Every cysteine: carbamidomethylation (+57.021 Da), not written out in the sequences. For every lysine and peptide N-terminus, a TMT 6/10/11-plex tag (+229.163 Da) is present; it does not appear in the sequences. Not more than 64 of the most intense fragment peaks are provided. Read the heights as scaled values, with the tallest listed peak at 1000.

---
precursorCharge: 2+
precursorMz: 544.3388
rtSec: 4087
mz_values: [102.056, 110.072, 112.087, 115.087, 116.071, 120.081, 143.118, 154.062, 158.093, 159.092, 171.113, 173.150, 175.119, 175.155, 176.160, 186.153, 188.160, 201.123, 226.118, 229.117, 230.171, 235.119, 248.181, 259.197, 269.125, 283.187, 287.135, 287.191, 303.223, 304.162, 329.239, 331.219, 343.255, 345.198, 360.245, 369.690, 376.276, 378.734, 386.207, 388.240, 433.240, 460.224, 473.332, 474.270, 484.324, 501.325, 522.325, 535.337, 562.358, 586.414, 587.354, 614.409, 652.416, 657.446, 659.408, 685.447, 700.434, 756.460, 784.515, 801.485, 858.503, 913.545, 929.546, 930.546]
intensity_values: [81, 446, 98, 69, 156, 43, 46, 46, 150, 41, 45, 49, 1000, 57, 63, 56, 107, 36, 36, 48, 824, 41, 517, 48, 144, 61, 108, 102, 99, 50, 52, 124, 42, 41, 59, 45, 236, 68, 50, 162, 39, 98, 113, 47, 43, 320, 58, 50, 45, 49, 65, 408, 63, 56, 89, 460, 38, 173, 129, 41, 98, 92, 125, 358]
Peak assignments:
175.119 → y(1)
304.162 → y(2)
474.270 → y(4)
587.354 → y(5)
700.434 → y(6)
801.485 → y(7)
287.191 → b(1)
388.240 → b(2)
501.325 → b(3)
614.409 → b(4)
685.447 → b(5)
784.515 → b(6)
158.093 → y(1)-NH3
287.135 → y(2)-NH3
386.207 → y(3)-NH3
259.197 → a(1)
360.245 → a(2)
473.332 → a(3)
586.414 → a(4)
657.446 → a(5)
535.337 → prec-H2O(2+)
143.118 → int(AV-CO)
171.113 → int(AV)
201.123 → int(VE-CO)
229.117 → int(VE)
102.056 → immonium E
112.087 → immonium R-NH3
230.171 → intact tag
Putative IDs:
#1 GTLLAVER (very strong)
Mods: only the fixed ones
Formula: C45[13C]4H87N12[15N]O14
Calculated mass: 1086.6600 Da
Precursor mass error: +2.8 ppm
Explained intensity: 54%
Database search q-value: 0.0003
Stretches of unproven order: none

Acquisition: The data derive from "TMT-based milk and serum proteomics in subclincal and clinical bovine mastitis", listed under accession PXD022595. Sample origin: Bos taurus. The sample: material: serum. Digestion: trypsin. Data acquired on Q Exactive.